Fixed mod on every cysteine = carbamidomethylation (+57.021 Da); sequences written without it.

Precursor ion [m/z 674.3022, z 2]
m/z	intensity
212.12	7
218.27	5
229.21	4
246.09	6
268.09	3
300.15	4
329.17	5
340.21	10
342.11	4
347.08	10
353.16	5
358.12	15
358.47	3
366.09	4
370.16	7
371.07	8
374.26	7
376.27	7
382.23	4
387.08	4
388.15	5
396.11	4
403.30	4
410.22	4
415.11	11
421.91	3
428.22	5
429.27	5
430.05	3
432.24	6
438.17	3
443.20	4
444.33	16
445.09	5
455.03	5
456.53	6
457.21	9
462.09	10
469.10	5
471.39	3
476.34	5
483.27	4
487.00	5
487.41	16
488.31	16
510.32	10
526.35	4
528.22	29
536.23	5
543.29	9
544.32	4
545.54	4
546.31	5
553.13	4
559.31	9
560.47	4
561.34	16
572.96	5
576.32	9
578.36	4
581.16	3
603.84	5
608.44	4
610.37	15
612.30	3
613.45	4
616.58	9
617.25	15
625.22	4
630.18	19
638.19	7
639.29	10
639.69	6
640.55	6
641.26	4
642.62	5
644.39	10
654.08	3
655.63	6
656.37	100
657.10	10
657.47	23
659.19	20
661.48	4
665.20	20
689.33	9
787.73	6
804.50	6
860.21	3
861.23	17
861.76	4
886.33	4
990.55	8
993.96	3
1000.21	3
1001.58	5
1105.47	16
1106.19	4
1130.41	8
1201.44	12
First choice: GGKDEGDQVDEAK (very high, 99%)
PTMs: none
Molecular formula: C53H86N16O25
Error: -3.8 ppm
Matched intensity: 25%
Source protein: Annexin (AB1Y20_001796, A0AB34KEK0)
Order taken from the database: G6-D7
Peak labels:
* 218.27 = y2
* 329.17 = y3-H2O
* 340.21 = b4-H2O
* 347.08 = y3
* 358.12 = b4
* 462.09 = y4
* 469.10 = b5-H2O
* 543.29 = y5-H2O
* 561.34 = y5
* 617.25 = y11++
* 641.26 = b7-H2O
* 659.19 = b7
* 665.20 = parent-H2O++
* 689.33 = y6
* 861.23 = y8
* 886.33 = b9
* 1105.47 = y10
* 1130.41 = b11
* 1201.44 = b12

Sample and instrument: Organism(s): Prymnesium parvum. Sample details: strain: 12B1; material: lyophilized cell pellet; extract: tryptic peptides (urea/SDS lysate). The digestion used trypsin. The spectra come from Orbitrap Fusion, and fragmentation was by CID. Expect fragment mass errors of up to 0.5 m/z.